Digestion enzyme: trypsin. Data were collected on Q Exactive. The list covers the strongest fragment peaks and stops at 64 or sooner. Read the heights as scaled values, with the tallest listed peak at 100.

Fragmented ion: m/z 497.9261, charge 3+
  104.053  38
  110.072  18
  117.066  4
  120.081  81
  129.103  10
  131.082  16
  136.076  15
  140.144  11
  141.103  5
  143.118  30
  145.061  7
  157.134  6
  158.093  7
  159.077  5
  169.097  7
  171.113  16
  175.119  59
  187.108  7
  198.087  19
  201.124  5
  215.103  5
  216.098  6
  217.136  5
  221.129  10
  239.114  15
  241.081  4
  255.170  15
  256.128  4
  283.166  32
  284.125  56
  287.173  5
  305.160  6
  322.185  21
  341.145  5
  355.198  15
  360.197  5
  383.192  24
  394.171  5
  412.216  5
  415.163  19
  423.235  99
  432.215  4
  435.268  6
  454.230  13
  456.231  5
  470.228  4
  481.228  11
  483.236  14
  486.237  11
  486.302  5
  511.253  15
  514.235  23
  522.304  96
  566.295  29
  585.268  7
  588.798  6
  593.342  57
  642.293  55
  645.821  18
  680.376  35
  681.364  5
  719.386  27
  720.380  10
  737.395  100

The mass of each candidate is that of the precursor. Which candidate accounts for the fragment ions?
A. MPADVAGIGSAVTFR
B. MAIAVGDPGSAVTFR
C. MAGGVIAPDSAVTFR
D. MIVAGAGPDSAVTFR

Option A: MPADVAGIGSAVTFR. Matched fragment ions of the b and y series: 11 for A, 8 for B, 6 for C and 6 for D.

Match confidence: very strong
Assignments: {"104.053": "immonium M", "117.066": "int GS-CO", "120.081": "immonium F", "131.082": "int SA-CO", "141.103": "int PA-CO", "143.118": "int VA-CO", "145.061": "int GS", "158.093": "y1-NH3", "159.077": "int SA", "169.097": "int PA", "171.113": "int VA", "175.119": "y1", "187.108": "int DV-CO", "198.087": "int GSA-H2O", "201.124": "int VT", "215.103": "int DV", "216.098": "int GSA", "284.125": "int PAD", "305.160": "y2-NH3", "322.185": "y2", "360.197": "y7-H2O 2+", "383.192": "int PADV", "415.163": "b4", "423.235": "y3", "454.230": "int PADVA", "486.237": "a5", "511.253": "int PADVAG", "514.235": "b5", "522.304": "y4", "585.268": "b6", "593.342": "y5", "642.293": "b7", "680.376": "y6", "719.386": "y7-H2O", "737.395": "y7"}